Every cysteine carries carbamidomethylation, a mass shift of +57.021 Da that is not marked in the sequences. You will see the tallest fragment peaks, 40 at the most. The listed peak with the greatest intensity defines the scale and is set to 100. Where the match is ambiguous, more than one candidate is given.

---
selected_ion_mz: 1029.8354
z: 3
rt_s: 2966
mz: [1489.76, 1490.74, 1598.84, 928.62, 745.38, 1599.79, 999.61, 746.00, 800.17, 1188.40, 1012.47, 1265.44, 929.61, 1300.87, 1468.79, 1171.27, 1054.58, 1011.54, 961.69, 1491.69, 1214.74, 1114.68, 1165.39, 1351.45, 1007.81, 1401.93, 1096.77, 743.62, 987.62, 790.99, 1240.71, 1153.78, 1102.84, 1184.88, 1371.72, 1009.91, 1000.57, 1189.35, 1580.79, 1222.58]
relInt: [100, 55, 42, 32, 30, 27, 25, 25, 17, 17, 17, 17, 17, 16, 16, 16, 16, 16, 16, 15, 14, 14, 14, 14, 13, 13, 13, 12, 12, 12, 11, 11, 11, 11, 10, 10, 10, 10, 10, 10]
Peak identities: {"1489.76": "y(13)", "1490.74": "y(13) iso1", "1598.84": "b(15)", "928.62": "y(8)", "745.38": "y(13)++", "1599.79": "b(15) iso1", "999.61": "y(9)", "800.17": "b(15)++", "1265.44": "y(22)++", "929.61": "y(8) iso1", "1300.87": "y(23)++", "1171.27": "y(20)++", "1054.58": "b(11)", "1214.74": "y(21)++", "1114.68": "y(10)", "1351.45": "y(24)++", "1401.93": "y(25)++", "743.62": "b(14)++", "987.62": "b(18)++", "790.99": "b(15)-H2O++", "1240.71": "b(12)", "1102.84": "y(19)++", "1371.72": "b(13)", "1000.57": "y(9) iso1", "1580.79": "b(15)-H2O", "1222.58": "b(12)-H2O"}
What it could be:
  EGVTTATSHGLWMNIPDYDAPTQMVKPK (near certain)
Molecular formula: C136H211N35O43S2
Monoisotopic mass: 3086.4841 Da
Explained intensity: 74%
Order not shown by the fragments: E1-V3, G10-L11, P16-Y18, P21-K28

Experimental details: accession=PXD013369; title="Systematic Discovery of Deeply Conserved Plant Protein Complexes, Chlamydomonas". Organism(s): Chlamydomonas reinhardtii. Recorded for this sample: run type: fraction series; material: whole cells; fraction: 50. Digestion protease: trypsin. Ions fragmented via CID. Low-resolution MS/MS; allow 0.5 m/z on fragment masses.